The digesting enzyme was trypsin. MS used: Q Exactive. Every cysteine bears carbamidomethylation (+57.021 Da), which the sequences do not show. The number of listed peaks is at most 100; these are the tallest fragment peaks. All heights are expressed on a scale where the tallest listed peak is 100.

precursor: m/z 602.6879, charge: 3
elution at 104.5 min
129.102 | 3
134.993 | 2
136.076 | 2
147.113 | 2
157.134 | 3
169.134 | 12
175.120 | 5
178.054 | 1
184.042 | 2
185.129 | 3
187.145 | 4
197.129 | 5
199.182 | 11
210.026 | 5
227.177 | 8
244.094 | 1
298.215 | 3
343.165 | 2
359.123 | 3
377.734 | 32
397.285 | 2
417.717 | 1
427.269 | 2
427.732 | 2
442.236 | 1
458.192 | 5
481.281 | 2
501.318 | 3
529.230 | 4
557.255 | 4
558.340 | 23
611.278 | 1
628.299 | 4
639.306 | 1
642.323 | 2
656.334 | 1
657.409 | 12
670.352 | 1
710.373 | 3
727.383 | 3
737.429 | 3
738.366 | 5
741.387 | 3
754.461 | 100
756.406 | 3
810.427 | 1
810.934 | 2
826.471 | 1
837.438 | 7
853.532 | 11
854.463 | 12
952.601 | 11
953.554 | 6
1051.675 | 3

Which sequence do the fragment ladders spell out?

The precursor ion (m/z 602.6879, charge 3+) has a neutral mass of 1805.042 Da.

y series, read from the C-terminus, starting from water plus a proton (19.018):
y1 175.120: +156.102 = R
y? 501.318: +326.198 = an unassigned stretch
y? 558.340: +57.022 = G
y? 657.409: +99.069 = V
y? 754.461: +97.052 = P
y? 853.532: +99.071 = V
y? 952.601: +99.069 = V
y? 1051.675: +99.074 = V
Whole peptide (MH+) minus the last y ion: 754.37 = an unassigned stretch

b ions: N-terminus first, starting mass one proton (1.007):
b2 227.177: +226.170 = perhaps L/I + L/I
b3 298.215: +71.038 = A
b4 397.285: +99.070 = V
b? 854.463: +457.178 = an unassigned stretch

b 397.285 plus y 1051.675 differs from the neutral mass plus two protons by 358.10 = an unassigned stretch

What the steps support is [gap 226.170]AV[gap 358.10]VVVPVG[gap 326.198]R; they leave the rest open.

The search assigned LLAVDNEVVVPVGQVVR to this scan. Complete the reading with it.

LL accounts for the 226.170 gap (calc. 226.168).
DNE accounts for the 358.10 gap (calc. 358.112).
QVV accounts for the 326.198 gap (calc. 326.195).
The peptide's calculated mass is 1805.041 Da.

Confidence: 0.99
Labelled peaks: 175.12 is y1, 501.32 is y4, 558.34 is y5, 657.41 is y6, 754.46 is y7, 377.73 is y7^2, 853.53 is y8, 427.27 is y8^2, 952.60 is y9, 1051.68 is y10, 227.18 is b2, 298.22 is b3, 397.29 is b4, 854.46 is b8, 737.43 is y7-NH3, 738.37 is b7-NH3, 837.44 is b8-NH3, 199.18 is a2, 826.47 is a8, 157.13 is internal LA-CO, 169.13 is internal VP-CO, 185.13 is internal LA, 197.13 is internal VP, 244.09 is internal NE, 343.17 is internal NEV, 359.12 is internal DNE, 442.24 is internal NEVV, 458.19 is internal VDNE, 481.28 is internal PVGQV